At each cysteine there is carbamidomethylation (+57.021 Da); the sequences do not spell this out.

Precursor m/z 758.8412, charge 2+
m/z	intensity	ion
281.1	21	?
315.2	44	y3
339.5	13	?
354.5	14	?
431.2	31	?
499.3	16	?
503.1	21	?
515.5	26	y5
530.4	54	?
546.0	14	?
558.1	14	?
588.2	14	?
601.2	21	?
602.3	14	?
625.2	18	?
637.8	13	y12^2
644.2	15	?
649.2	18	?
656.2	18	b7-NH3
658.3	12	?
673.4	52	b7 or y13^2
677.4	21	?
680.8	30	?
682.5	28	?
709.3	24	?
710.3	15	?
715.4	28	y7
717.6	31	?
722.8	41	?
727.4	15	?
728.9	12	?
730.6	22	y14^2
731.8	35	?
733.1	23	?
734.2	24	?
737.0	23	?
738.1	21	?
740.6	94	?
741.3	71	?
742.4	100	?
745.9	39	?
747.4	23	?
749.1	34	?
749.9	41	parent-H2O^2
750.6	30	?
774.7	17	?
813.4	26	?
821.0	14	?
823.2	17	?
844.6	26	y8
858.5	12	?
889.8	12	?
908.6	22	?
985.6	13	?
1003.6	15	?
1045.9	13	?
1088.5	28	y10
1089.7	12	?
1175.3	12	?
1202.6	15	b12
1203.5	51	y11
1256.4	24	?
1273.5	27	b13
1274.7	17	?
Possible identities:
1. GNAADDEETVAEAPK [almost certain, 99%]
Elemental formula: C61H97N17O28; Calculated monoisotopic mass: 1515.6689 Da; Explained intensity: 24%; Bond coverage: 9 of 14; Organism: Ceratopteris richardii

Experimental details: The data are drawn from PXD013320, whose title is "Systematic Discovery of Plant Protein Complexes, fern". This sample is of Ceratopteris richardii origin. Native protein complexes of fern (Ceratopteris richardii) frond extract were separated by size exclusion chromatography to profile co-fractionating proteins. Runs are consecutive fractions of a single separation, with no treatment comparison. Experimental condition: run type: fraction series; material: frond extract; extract: native extract, size exclusion chromatography. Proteins were digested with trypsin. Spectrometer: Orbitrap Fusion. Fragment masses are of low resolution, good to about 0.5 m/z.